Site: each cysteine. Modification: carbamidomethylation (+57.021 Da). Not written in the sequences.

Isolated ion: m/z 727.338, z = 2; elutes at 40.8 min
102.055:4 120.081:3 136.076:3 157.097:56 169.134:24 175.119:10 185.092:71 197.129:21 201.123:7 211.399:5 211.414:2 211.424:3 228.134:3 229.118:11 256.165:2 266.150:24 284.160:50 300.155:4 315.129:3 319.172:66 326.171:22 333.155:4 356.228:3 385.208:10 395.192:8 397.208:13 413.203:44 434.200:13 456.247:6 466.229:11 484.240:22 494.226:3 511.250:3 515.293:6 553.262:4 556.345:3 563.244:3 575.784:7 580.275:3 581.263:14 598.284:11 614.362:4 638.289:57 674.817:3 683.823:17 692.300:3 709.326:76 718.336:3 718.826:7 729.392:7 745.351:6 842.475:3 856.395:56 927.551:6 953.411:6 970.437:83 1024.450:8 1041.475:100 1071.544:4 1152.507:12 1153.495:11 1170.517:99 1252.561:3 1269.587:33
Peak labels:
m/z 175.119: y1
m/z 319.172: y3
m/z 434.200: y4
m/z 581.263: y5
m/z 638.289: y6
m/z 709.326: y7
m/z 856.395: y8
m/z 970.437: y9
m/z 1041.475: y10
m/z 1170.517: y11
m/z 1269.587: y12
m/z 683.823: y13^2
m/z 185.092: b2
m/z 284.160: b3
m/z 413.203: b4
m/z 484.240: b5
m/z 598.284: b6
m/z 745.351: b7
m/z 692.300: y7-NH3
m/z 953.411: y9-NH3
m/z 1024.450: y10-NH3
m/z 1152.507: y11-H2O
m/z 1153.495: y11-NH3
m/z 1252.561: y12-NH3
m/z 674.817: y13-H2O^2
m/z 266.150: b3-H2O
m/z 395.192: b4-H2O
m/z 466.229: b5-H2O
m/z 580.275: b6-H2O
m/z 157.097: a2
m/z 256.165: a3
m/z 385.208: a4
m/z 456.247: a5
m/z 718.336: precursor-H2O^2
m/z 718.826: precursor-NH3^2
m/z 169.134: internal PV-CO
m/z 197.129: internal PV
m/z 201.123: internal VE-CO
m/z 229.118: internal VE
m/z 300.155: internal VEA
m/z 315.129: internal EAN
m/z 326.171: internal PVE
m/z 333.155: internal ANF
m/z 397.208: internal PVEA
m/z 511.250: internal PVEAN
m/z 102.055: immonium E
m/z 120.081: immonium F
Peptide call: SPVEANFAGFDGSR (prob. 99%)
Share of listed intensity explained: 94%; Bond coverage: 12 of 13; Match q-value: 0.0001; Species: Synechocystis sp.; Measured neutral mass: 1452.661 Da; Order not fixed by the main ion series: G12-S13

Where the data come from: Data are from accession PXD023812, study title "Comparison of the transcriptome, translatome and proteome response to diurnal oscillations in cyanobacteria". Taxon: Synechocystis sp. PCC 6803 substr. GT-I. Sample details: strain: PCC 6803 substrain GT-I; material: cells; medium: BG-11; setting: turbidostat photobioreactor, artificial day-night light regime, 7% CO2. The digesting enzyme was trypsin. The instrument was Q Exactive HF, and the fragmentation method was HCD.